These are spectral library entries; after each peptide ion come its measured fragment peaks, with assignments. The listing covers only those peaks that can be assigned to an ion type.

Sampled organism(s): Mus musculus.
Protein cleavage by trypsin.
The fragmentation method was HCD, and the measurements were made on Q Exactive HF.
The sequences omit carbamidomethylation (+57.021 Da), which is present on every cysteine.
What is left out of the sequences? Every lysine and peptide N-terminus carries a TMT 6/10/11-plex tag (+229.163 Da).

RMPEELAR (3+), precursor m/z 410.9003
158.093 447 y1-NH3
175.119 999 y1
193.639 132 b1^2+
229.130 172 y2-NH3
230.170 750 whole tag
359.240 163 y3
488.283 279 y4
500.285 236 b2-NH3
617.325 214 y5
714.380 210 y6
Match probability: 99%

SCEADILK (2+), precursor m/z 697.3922
230.170 999 whole tag
289.207 65 a1
317.202 123 b1
361.117 24 int CEA
376.275 367 y1
449.238 72 a2
476.145 24 int CEAD
477.233 69 b2
489.360 198 y2
578.280 92 a3
602.445 200 y3
606.276 195 b3
677.313 77 b4
717.471 51 y4
788.508 64 y5
792.340 667 b5
905.425 171 b6
1018.506 52 b7
Match probability: 99%

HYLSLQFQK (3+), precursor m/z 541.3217
120.081 446 immonium F
136.076 600 immonium Y
173.129 161 int LS-CO
201.124 83 int LS
230.170 726 whole tag
265.650 35 b2^2+
339.234 186 a1
356.703 177 b4-H2O^2+
365.708 94 b4^2+
367.229 999 b1
376.275 646 y1
486.324 34 y2-H2O
487.308 223 y2-NH3
502.297 121 a2
504.334 364 y2
530.293 692 b2
615.382 83 a3
643.376 275 b3
651.403 350 y3
702.414 83 a4
712.398 327 b4-H2O
730.409 337 b4
762.434 87 y4-NH3
779.461 83 y4
Match probability: 99%

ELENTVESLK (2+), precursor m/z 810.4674
230.171 999 whole tag
243.135 33 int LE
331.217 235 a1
359.213 568 b1
376.276 370 y1
444.303 118 a2
472.298 195 b2
489.360 47 y2
573.346 132 a3
576.393 230 y3
601.340 129 b3
705.435 111 y4
715.383 135 b4
788.433 51 a5
798.421 50 b5-H2O
804.503 29 y5
816.429 128 b5
905.548 37 y6
915.498 56 b6
1019.595 42 y7
1044.540 31 b7
Match probability: 99%